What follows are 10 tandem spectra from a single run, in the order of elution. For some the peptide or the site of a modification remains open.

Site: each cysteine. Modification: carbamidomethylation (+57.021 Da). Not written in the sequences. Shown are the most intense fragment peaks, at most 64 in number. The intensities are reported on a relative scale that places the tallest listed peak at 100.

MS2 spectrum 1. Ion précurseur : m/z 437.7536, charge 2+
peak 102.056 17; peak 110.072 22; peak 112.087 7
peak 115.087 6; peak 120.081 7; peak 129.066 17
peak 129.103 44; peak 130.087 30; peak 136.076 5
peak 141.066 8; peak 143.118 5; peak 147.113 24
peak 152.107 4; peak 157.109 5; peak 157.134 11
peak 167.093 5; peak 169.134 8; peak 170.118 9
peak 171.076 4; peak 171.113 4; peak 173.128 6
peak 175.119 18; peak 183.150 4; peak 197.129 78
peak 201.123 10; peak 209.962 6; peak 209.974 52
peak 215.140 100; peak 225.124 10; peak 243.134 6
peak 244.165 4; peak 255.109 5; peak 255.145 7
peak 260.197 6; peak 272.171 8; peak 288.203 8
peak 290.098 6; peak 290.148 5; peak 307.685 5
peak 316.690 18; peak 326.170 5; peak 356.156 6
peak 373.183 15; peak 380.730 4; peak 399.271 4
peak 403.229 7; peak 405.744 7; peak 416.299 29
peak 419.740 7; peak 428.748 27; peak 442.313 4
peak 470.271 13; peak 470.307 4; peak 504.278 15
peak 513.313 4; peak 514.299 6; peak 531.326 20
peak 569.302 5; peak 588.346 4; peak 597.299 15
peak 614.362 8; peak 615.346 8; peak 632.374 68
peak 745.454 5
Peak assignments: 102.056 is a1+, 112.087 is Imm-R-NH3, 129.103 is y1-H2O+, 130.087 is y1-NH3+, 147.113 is y1+, 215.140 is a2+, 225.124 is b2-H2O+, 243.134 is b2+, 260.197 is y2+, 307.685 is y5-H2O++, 316.690 is y5++, 326.170 is b3-H2O+, 373.183 is TDR internal, 399.271 is y3-NH3+, 416.299 is y3+, 428.748 is precursor-H2O++, 513.313 is y4-H2O+, 514.299 is y4-NH3+, 531.326 is y4+, 597.299 is b5-H2O+, 614.362 is y5-H2O+, 615.346 is y5-NH3+, 632.374 is y5+, 745.454 is y6+
Putative IDs:
#1 ELTDRLK - 0.98
Elemental formula: C37H67N11O13
Calculated mass: 873.4920 Da
Precursor error: +0.8 ppm
Bond coverage: 6 of 6
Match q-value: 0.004

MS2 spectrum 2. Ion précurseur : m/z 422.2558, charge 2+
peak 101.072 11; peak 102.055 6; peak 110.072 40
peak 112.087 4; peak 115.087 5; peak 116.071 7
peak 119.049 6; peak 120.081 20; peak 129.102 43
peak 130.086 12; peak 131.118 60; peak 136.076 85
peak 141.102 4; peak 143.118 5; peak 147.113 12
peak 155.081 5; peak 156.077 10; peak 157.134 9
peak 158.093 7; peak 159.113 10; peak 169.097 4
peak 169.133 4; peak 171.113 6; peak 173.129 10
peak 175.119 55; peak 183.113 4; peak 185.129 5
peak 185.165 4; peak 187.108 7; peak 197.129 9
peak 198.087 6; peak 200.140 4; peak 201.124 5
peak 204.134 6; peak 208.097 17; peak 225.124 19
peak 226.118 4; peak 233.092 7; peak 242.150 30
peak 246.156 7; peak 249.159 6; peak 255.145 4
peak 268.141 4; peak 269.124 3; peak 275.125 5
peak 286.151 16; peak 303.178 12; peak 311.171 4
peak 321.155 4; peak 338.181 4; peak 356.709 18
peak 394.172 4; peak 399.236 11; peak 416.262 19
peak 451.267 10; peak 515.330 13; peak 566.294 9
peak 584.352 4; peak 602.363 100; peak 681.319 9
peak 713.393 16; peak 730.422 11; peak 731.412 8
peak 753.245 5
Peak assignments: 101.072 is Imm-Q, 112.087 is Imm-R-NH3, 158.093 is y1-NH3+, 175.119 is y1+, 225.124 is b2-NH3+, 242.150 is b2+, 286.151 is y2-NH3+, 303.178 is y2+, 311.171 is b3-H2O+, 356.709 is y6-H2O++, 399.236 is y3-NH3+, 416.262 is y3+, 515.330 is y4+, 584.352 is y5-H2O+, 602.363 is y5+, 713.393 is y6-NH3+, 730.422 is y6+
Putative IDs:
#1 LQSVLQR - 0.95
Elemental formula: C36H66N12O11
Calculated mass: 842.4974 Da
Precursor error: -0.4 ppm
Bond coverage: 6 of 6
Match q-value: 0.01

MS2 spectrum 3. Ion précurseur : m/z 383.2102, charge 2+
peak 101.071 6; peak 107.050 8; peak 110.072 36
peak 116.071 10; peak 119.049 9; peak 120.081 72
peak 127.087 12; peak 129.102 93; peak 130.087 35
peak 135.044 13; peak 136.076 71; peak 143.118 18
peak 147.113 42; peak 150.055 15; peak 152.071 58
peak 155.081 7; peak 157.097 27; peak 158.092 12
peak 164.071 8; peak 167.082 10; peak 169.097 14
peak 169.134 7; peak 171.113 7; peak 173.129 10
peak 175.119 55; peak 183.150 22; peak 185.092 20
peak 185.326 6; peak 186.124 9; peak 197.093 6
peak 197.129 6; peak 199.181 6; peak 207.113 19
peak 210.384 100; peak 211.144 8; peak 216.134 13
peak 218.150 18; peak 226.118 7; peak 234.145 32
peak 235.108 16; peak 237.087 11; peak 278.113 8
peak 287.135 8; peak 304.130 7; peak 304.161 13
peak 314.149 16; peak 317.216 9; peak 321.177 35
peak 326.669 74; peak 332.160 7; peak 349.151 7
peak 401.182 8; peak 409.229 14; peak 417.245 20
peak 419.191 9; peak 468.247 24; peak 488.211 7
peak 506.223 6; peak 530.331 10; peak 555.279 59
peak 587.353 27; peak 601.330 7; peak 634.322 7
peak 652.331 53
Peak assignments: 120.081 is Imm-F, 129.102 is y1-H2O+, 130.087 is y1-NH3+, 147.113 is y1+, 183.150 is a2+, 211.144 is b2+, 216.134 is y2-H2O+, 234.145 is y2+, 314.149 is PSF-H2O internal, 321.177 is y3+, 326.669 is y6++, 332.160 is PSF internal, 419.191 is PSFS internal, 468.247 is y4+, 506.223 is PSFSS internal, 555.279 is y5+, 634.322 is y6-H2O+, 652.331 is y6+
Putative IDs:
#1 IPSFSSK - 0.98
Elemental formula: C35H56N8O11
Calculated mass: 764.4069 Da
Precursor error: -1.3 ppm
Bond coverage: 6 of 6
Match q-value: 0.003

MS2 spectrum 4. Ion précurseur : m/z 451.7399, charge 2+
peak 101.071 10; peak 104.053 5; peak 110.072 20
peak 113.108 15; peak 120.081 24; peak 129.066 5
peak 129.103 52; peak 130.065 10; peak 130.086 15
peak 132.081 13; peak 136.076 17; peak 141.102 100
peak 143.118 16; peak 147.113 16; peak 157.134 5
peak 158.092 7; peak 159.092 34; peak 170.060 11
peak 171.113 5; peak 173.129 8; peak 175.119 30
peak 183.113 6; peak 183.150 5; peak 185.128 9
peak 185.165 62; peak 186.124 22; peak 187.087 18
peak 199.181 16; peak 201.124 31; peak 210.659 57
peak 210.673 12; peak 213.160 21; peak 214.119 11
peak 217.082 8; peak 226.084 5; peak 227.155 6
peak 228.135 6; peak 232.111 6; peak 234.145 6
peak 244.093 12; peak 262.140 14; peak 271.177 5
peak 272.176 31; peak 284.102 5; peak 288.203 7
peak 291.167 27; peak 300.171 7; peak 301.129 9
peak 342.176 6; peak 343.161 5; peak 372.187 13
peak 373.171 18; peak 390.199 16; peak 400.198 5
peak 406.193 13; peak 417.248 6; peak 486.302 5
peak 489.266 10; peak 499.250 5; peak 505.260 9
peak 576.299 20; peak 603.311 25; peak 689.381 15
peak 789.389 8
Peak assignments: 101.071 is Imm-Q, 129.103 is y1-H2O+, 130.086 is y1-NH3+, 147.113 is y1+, 159.092 is Imm-W, 262.140 is y2+, 272.176 is a2+, 300.171 is b2+, 342.176 is NVQ internal, 343.161 is VQD internal, 372.187 is y3-H2O+, 373.171 is y3-NH3+, 390.199 is y3+, 400.198 is WNV internal, 489.266 is y4+, 603.311 is y5+, 789.389 is y6+
Putative IDs:
#1 LWNVQDK - 0.98
Elemental formula: C41H63N11O12
Calculated mass: 901.4658 Da
Precursor error: -0.6 ppm
Bond coverage: 6 of 6
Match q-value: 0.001

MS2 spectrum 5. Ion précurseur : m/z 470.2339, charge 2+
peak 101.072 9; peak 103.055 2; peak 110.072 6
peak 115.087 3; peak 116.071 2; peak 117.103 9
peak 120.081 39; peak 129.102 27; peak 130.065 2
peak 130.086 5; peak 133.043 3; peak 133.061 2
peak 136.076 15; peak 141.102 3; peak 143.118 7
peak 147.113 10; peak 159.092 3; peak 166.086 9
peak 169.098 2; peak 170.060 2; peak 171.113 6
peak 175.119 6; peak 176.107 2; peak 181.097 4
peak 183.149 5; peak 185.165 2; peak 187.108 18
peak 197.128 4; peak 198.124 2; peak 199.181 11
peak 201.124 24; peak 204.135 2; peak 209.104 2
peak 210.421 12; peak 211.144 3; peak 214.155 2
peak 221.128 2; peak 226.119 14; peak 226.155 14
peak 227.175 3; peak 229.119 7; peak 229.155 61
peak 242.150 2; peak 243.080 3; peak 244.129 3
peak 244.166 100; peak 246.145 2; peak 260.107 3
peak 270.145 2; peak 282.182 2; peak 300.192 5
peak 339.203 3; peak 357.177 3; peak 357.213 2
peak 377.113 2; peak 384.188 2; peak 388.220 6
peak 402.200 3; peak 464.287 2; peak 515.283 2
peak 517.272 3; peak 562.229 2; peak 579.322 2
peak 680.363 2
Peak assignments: no assignments
Putative IDs: no confident match

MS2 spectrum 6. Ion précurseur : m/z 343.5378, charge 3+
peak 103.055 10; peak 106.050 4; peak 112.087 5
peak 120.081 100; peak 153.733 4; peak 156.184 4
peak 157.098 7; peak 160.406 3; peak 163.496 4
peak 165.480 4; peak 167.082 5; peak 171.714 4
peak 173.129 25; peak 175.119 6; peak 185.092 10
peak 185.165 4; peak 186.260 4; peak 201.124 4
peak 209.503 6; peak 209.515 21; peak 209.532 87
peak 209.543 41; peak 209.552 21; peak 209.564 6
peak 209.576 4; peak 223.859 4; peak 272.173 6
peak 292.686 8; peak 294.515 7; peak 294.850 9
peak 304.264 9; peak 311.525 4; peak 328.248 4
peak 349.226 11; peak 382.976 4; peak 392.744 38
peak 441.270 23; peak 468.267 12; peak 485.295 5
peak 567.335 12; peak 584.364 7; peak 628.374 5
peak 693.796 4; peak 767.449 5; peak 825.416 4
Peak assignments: no assignments
Putative IDs: none found

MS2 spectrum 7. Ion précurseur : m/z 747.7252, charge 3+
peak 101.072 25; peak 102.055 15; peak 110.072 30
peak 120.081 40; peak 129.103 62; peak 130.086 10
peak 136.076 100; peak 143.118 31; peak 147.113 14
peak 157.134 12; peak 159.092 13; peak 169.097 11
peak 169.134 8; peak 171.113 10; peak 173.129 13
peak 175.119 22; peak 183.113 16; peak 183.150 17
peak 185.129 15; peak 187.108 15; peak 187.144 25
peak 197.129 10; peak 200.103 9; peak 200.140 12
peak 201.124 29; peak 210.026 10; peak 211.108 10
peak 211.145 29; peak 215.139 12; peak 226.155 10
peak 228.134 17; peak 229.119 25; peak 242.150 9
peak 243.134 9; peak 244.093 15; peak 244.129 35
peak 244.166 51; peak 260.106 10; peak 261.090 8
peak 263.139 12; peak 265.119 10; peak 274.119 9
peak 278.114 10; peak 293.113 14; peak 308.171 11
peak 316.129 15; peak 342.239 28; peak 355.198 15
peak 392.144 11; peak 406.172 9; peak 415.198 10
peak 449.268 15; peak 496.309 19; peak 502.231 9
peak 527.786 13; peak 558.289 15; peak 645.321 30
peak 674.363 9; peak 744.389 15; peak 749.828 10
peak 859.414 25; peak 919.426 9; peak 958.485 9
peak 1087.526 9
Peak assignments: no assignments
Putative IDs: no peptide assigned
Part of the spectrum fits: AVHKVNLYEVEVDVSGQEPK (3+, m/z 747.39): 147.113 is y1+, 171.113 is b2+, 244.166 is y2+, 308.171 is b3+, 558.289 is y5+, 645.321 is y6+, 744.389 is y7+, 859.414 is y8+, 958.485 is y9+, 1087.526 is y10+

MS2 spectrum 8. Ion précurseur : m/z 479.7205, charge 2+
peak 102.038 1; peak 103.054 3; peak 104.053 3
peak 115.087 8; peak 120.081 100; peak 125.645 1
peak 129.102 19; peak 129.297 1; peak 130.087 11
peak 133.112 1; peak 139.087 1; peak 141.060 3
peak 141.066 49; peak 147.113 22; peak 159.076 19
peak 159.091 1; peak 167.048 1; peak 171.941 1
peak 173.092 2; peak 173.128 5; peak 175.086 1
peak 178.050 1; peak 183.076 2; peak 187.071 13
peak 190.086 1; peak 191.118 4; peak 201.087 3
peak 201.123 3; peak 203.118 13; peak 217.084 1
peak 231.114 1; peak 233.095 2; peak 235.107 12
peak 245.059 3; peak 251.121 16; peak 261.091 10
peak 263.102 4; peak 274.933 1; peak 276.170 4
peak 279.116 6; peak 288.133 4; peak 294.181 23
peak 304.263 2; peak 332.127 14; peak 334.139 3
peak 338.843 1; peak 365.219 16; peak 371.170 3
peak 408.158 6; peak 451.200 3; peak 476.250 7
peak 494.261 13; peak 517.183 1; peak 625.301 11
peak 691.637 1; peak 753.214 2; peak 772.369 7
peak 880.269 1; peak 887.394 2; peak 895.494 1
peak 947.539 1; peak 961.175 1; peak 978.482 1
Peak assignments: no assignments
Putative IDs: not identified

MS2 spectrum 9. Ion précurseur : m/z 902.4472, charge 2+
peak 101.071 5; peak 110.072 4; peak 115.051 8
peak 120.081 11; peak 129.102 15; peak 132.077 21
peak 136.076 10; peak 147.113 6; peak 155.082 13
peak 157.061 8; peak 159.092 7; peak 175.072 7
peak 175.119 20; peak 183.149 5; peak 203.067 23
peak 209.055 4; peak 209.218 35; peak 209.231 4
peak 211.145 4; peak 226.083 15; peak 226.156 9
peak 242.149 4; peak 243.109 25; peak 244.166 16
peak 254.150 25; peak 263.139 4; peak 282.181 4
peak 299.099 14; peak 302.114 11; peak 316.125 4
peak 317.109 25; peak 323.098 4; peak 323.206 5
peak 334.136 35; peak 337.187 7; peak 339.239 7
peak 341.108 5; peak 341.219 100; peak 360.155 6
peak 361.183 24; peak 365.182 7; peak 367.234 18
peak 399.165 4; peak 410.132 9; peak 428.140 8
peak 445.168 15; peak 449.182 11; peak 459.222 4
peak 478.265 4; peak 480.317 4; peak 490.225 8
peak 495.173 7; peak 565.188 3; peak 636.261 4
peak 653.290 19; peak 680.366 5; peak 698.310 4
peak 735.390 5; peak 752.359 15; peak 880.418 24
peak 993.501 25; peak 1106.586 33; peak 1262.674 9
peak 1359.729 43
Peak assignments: no assignments
Putative IDs: unidentified

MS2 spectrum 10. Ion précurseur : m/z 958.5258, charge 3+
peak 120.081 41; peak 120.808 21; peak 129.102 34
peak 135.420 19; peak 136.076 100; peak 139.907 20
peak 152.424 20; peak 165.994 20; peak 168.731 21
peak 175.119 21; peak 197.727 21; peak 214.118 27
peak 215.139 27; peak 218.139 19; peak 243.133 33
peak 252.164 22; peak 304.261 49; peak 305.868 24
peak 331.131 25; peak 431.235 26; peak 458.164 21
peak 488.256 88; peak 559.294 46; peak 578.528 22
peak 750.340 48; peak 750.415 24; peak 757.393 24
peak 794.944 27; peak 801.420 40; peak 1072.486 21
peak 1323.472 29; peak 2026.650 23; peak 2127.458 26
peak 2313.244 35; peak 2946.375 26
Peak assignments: no assignments
Putative IDs: no confident match

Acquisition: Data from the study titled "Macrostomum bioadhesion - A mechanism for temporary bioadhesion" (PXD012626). Source organism: Macrostomum lignano. The study identifies the proteins behind temporary adhesion in the flatworm Macrostomum lignano. Adhesive footprints from intact and tail-amputated worms, deglycosylated tail tissue, and lectin PNA pull-downs with blocked-lectin controls were analysed by LC-MS/MS after digestion with different proteases. The sample: strain: DV1. Cleaved with trypsin. Instrument: Q Exactive (fragmentation by HCD).